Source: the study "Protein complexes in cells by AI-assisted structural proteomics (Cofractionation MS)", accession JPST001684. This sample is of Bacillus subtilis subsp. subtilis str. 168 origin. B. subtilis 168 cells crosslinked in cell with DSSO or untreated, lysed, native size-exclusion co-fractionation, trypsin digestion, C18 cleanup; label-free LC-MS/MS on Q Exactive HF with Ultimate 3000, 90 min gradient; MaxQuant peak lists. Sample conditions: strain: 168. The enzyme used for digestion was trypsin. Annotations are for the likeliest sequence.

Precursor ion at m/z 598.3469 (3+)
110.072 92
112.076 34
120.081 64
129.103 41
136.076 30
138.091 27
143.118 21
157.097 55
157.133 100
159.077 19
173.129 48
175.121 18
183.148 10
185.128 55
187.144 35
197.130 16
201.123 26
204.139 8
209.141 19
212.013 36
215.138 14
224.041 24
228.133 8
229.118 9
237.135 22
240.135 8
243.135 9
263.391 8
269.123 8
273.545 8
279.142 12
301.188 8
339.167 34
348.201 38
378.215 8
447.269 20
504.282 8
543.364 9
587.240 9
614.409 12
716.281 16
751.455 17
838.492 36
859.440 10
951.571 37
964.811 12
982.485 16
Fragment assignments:
175.121 → y1+
543.364 → y5+
614.409 → y6+
751.455 → y7+
838.492 → y8+
951.571 → y9+
185.128 → b2+
157.133 → a2+
228.133 → int. GGI
110.072 → imm H
Best candidate: AIITDTGGILSHAAIIAR - 90%
Bond coverage: 7 of 17
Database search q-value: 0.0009
From protein: Uncharacterized phosphotransferase YvkC (yvkC, O34796)
Organism: Bacillus subtilis